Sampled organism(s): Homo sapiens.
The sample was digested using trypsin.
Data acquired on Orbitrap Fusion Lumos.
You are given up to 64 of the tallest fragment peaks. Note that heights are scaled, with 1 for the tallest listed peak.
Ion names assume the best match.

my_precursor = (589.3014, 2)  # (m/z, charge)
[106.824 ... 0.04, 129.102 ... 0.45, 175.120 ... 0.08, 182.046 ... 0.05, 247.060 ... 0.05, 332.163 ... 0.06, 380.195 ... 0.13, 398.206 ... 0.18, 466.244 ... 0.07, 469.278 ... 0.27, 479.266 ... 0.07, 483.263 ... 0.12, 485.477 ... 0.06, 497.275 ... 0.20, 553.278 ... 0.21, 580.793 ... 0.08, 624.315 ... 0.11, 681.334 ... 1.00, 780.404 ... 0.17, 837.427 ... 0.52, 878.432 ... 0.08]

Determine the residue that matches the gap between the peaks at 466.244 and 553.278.
The distance between the peaks is 87.034, which fits the residue mass of serine (S), 87.032.

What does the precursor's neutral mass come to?
(m/z − 1.00728) × 2 = 1176.588 Da.

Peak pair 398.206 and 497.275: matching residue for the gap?
The interval measures 99.069 and matches valine (V), residue mass 99.068.

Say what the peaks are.
y1 +R (175.12), y4 +GSF (466.24), y5 +S (553.28), y6 +A (624.32), y7 +G (681.33), y8 +V (780.40), y9 +G (837.43), y10 2+ +K (483.26), b4 (398.21), b5 +V (497.28), y7-H2O 2+ (332.16), b4-H2O (380.20), b5-H2O (479.27), a5 (469.28), p-NH3 2+ (580.79)

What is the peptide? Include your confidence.
(pyro)-QTKGVGASGSFR 99%

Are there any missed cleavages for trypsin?
1 altogether: after K3.

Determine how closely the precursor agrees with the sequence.
We calculate m/z 589.3016, so the error is -0.4 ppm.

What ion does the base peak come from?
The ion y7 gives the peak at m/z 681.334; it corresponds to the last 7 residues (GASGSFR), charge 1+.

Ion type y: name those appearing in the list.
y1, y4, y5, y6, y7, y8, y9 and y10.